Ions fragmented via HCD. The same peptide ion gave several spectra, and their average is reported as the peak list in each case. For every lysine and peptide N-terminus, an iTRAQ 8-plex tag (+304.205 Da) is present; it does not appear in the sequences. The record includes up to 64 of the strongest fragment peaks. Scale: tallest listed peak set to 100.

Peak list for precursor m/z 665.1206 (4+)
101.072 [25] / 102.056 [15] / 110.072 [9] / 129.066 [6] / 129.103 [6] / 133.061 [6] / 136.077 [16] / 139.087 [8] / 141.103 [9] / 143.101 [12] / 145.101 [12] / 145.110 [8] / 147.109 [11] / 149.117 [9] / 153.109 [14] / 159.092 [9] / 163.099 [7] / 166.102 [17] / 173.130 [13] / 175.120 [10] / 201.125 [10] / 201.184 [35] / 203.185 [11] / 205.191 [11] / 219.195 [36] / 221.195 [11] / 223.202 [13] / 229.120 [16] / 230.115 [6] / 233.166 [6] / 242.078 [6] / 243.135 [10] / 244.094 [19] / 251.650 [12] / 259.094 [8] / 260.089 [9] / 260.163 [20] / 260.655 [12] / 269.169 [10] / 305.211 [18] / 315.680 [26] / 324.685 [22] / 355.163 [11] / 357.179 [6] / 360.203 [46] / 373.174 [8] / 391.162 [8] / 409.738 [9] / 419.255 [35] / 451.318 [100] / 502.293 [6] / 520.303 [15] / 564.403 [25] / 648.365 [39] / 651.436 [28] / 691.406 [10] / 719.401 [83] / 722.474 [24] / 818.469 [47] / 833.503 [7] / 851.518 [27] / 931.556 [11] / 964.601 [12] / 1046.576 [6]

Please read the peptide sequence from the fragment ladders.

The precursor m/z of 665.1206 at charge 4+ translates to a neutral mass of 2656.453 Da.

From a start of water plus a proton (19.018), the y ions read from the C-terminal end:
y1 451.318: +432.300 = K(+304.21)
y2 564.403: +113.085 = L/I
y3 651.436: +87.033 = S
y4 722.474: +71.038 = A
y5 851.518: +129.044 = E
y6 964.601: +113.083 = L/I
How far from the last y ion to MH+? 1692.86 = a gap, not read here

b series, read from the N-terminus, beginning at a proton (1.007):
b1 419.255: +418.248 = N with the terminal +304.21
b2 520.303: +101.048 = T
b3 648.365: +128.062 = Q
b4 719.401: +71.036 = A
b5 818.469: +99.068 = V
b6 931.556: +113.087 = L/I
b7 1046.576: +115.020 = D

Joining the ladders at b 1046.576 and y 964.601: 647.29 = a gap, not read here

Together the steps give NTQAVLD[gap 647.29]LEASLK, with each open stretch written as its mass. Leu and Ile weigh the same, so both are written L.

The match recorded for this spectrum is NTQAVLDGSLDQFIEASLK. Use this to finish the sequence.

- GSLDQF: calculated 647.291, observed 647.29
The peptide's calculated mass is 2656.453 Da.

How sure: very strong
Ions assigned: 451.318 is y1, 719.401 is b4, 818.469 is b5, 648.365 is b3, 419.255 is b1, 651.436 is y3, 851.518 is y5, 101.072 is imm Q, 564.403 is y2, 722.474 is y4, 244.094 is internal DQ, 305.211 is cleaved tag, 229.120 is internal LD, 102.056 is imm E, 520.303 is b2, 173.130 is internal SL-CO, 964.601 is y6, 931.556 is b6, 691.406 is a4, 201.125 is internal SL, 243.135 is internal IE, 260.089 is internal DGS, 373.174 is internal LDGS, 391.162 is internal DQF, 833.503 is y5-H2O, 230.115 is internal TQ, 1046.576 is b7, 242.078 is internal DGS-H2O, 502.293 is b2-H2O, 357.179 is internal LDQ